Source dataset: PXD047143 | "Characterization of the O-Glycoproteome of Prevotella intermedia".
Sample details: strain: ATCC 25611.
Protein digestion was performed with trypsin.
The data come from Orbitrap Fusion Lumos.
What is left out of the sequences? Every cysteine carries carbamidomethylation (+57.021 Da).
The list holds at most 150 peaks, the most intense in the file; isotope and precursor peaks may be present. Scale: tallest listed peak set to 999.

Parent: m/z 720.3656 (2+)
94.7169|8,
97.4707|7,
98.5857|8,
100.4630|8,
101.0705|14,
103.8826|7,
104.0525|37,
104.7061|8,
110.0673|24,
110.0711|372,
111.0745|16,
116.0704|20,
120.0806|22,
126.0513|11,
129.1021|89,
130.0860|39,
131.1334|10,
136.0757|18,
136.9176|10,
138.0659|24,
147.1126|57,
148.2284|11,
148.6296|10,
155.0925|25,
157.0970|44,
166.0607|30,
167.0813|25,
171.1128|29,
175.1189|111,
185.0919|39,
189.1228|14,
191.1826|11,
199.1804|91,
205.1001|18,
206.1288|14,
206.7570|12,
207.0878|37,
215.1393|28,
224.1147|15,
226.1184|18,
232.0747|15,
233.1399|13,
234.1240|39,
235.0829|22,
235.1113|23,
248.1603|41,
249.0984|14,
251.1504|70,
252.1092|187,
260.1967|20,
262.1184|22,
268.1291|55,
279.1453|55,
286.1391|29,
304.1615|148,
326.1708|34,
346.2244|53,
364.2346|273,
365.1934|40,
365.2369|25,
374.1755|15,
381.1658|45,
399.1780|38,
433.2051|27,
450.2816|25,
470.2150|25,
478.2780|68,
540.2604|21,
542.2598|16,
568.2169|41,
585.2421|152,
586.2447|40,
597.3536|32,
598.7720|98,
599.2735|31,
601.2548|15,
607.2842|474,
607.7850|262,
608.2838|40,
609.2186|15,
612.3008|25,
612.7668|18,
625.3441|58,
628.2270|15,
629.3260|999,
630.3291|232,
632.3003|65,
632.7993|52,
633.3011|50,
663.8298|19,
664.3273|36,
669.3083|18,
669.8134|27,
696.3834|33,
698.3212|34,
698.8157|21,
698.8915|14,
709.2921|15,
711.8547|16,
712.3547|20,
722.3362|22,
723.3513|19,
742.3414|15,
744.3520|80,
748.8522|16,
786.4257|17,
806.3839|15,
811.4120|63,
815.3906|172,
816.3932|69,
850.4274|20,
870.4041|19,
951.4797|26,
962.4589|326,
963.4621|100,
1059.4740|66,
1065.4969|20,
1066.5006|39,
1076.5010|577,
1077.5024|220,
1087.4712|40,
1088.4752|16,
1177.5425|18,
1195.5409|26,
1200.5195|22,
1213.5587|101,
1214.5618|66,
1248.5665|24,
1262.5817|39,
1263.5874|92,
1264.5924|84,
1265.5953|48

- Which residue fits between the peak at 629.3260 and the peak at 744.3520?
  The peaks are 115.0260 apart, matching aspartate (D) with residue mass 115.0269.

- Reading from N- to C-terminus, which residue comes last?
  R, that is, arginine.

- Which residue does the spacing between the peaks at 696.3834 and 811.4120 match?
  The spacing comes out at 115.0286. That corresponds to aspartate (D), residue mass 115.0269.

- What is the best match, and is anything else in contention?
  IIHNFADPVEER 0.99

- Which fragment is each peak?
  immonium H at 110.0711, immonium H M+1 at 111.0745, immonium F at 120.0806, y1 at 175.1189, a2 at 199.1804, int(HN-CO) at 224.1147, int(NF-CO) at 234.1240, int(IH) at 251.1504, int(HN) at 252.1092, int(NF) at 262.1184, y2 at 304.1615, int(PVE) at 326.1708, b3-H2O at 346.2244, b3 at 364.2346, int(IHN) at 365.1934, b3 M+1 at 365.2369, int(HNF) at 399.1780, y3 at 433.2051, a4 at 450.2816, int(HNFA) at 470.2150, b4 at 478.2780, a5 at 597.3536, y10-NH3²⁺ at 598.7720, y10-NH3²⁺ M+1 at 599.2735, y10²⁺ at 607.2842, y10²⁺ M+1 at 607.7850, y10²⁺ M+2 at 608.2838, y5-NH3 at 612.3008, b5 at 625.3441, y5 at 629.3260, y5 M+1 at 630.3291, y11²⁺ at 663.8298, b6 at 696.3834, p-NH3²⁺ at 711.8547, p-NH3²⁺ M+1 at 712.3547, y6 at 744.3520, b7 at 811.4120, y7 at 815.3906, y7 M+1 at 816.3932, y8 at 962.4589, y8 M+1 at 963.4621, y9-NH3 at 1059.4740, y9 at 1076.5010, y9 M+1 at 1077.5024, y10-H2O at 1195.5409, y10 at 1213.5587, y10 M+1 at 1214.5618

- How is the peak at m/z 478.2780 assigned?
  The signal at m/z 478.2780 is annotated b4: the first 4 residues (IIHN), charge 1+.

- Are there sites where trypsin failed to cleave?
  No.